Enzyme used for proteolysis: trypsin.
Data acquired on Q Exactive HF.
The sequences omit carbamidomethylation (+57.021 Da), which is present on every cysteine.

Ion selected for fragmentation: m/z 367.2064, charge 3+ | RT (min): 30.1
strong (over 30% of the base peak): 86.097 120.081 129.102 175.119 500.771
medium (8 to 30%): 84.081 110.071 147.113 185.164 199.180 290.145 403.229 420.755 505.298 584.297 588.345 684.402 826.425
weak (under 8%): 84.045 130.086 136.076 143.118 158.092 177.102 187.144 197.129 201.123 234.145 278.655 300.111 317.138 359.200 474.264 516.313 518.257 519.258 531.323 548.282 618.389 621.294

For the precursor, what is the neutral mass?
Computed: 1098.597 Da. Method: (m/z − 1.00728) × 3.

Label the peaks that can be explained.
86.097: imm(L/I)
158.092: y1-NH3+
175.119: y1+
290.145: y2+
317.138: int. CR
403.229: y3+
420.755: y7++
500.771: y8++
516.313: y4+
584.297: b5+
684.402: y6+

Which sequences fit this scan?
VCRPAILDR
Match probability: 0.99

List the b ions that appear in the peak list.
b5.

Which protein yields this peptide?
Nucleoside phosphorylase domain-containing protein (100123316, A0A7M7IZJ1), residues 232 to 240.

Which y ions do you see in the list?
y1, y2, y3, y4, y6, y7 and y8.